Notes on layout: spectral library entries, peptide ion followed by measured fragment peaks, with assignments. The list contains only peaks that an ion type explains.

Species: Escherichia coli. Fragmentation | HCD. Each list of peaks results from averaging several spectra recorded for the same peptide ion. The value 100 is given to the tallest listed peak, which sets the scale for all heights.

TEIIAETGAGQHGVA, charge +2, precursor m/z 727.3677
101.071/4 immonium Q, 102.055/4 immonium E, 110.071/18 immonium H, 157.134/4 int(IA-28), 171.112/6 y2-18, 185.128/5 int(IA),
195.089/5 int(HG), 199.181/12 int(II-28), 201.087/5 int(AE), 203.103/32 a2, 213.087/5 b2-18, 227.176/10 int(II),
228.135/3 y3-18, 231.098/100 b2, 294.156/5 int(HGV), 326.171/3 b3-18, 344.182/24 b3, 383.204/22 y4,
568.285/5 y6, 696.338/6 y8, 797.390/8 y9, 908.424/6 y10-18, 926.432/4 y10, 997.470/12 y11,
1110.557/5 y12
Match confidence: 99%

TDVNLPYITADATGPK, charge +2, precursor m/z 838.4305
129.100/36 y1-18, 136.074/18 immonium Y, 147.111/16 y1, 155.080/18 int(GP), 197.127/18 int(IT-18), 214.117/18 int(VN),
215.137/56 int(IT), 217.080/24 b2, 233.126/41 int(PY-28), 244.163/46 y2, 261.121/38 int(PY), 301.185/48 y3,
402.231/35 y4, 430.190/4 b4, 473.267/47 y5, 488.242/11 int(NLPY), 515.276/3 a5, 543.272/4 b5,
567.291/3 y11(2+), 588.291/24 y6, 659.328/41 y7, 742.369/20 y8-18, 760.375/100 y8, 855.446/20 y9-18,
873.458/67 y9, 1036.515/52 y10, 1115.558/36 y11-18, 1116.560/37 y11-18 isotope, 1133.571/91 y11, 1134.570/94 y11 isotope
Match confidence: 99%

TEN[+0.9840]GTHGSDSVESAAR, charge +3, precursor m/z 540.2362
175.119/31 y1, 195.088/6 int(HG), 201.123/33 int(VE-28), 203.102/100 a2, 229.117/29 int(VE), 231.097/32 b2,
246.156/6 y2, 317.193/9 y3, 383.167/9 int(THGS), 404.225/41 y4, 411.162/10 int(N[+0.9840]GTH), 515.259/8 y5-18,
533.267/55 y5, 549.254/6 y11-18(2+), 558.256/44 y11(2+), 608.785/7 y12(2+), 628.288/6 y13-18(2+), 632.336/9 y6,
637.291/27 y13(2+), 680.262/20 b7-18, 685.798/24 y14-18(2+), 694.804/99 y14(2+), 719.372/19 y7, 750.317/26 y15-18(2+),
759.325/17 y15(2+), 834.394/12 y8, 921.423/17 y9, 969.358/10 b10-18, 978.447/62 y10, 987.364/9 b10,
1115.507/5 y11
Match confidence: 99%

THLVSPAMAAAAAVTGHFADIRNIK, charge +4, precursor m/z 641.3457
195.088/7 int(GH), 201.124/10 int(VT), 214.119/18 int(AAA), 229.118/7 int(DI), 239.114/22 b2, 285.157/10 int(AAAA),
318.180/6 b6(2+), 322.217/11 y5(2+), 352.198/23 b3, 353.698/6 b7(2+), 419.218/29 b8(2+), 451.267/18 b4,
454.737/55 b9(2+), 490.256/24 b10(2+), 520.288/17 b5-18, 525.775/10 b11(2+), 530.343/6 y4, 538.300/26 b5,
557.317/14 y9(2+), 561.297/7 b12(2+), 585.824/14 y10(2+), 636.348/33 y11(2+), 643.427/43 y5, 678.389/6 a7,
685.882/28 y12(2+), 688.379/7 b7-18, 706.389/100 b7, 721.400/46 y13(2+), 748.401/8 y14-17(2+), 756.919/58 y14(2+),
758.449/16 y6, 792.437/58 y15(2+), 809.440/8 a8, 827.956/38 y16(2+), 829.488/19 y7, 837.430/46 b8,
863.475/26 y17(2+), 908.466/20 b9, 928.997/9 y18(2+), 976.560/26 y8, 979.504/9 b10, 1170.641/17 y10,
1271.689/21 y11
Match confidence: 99%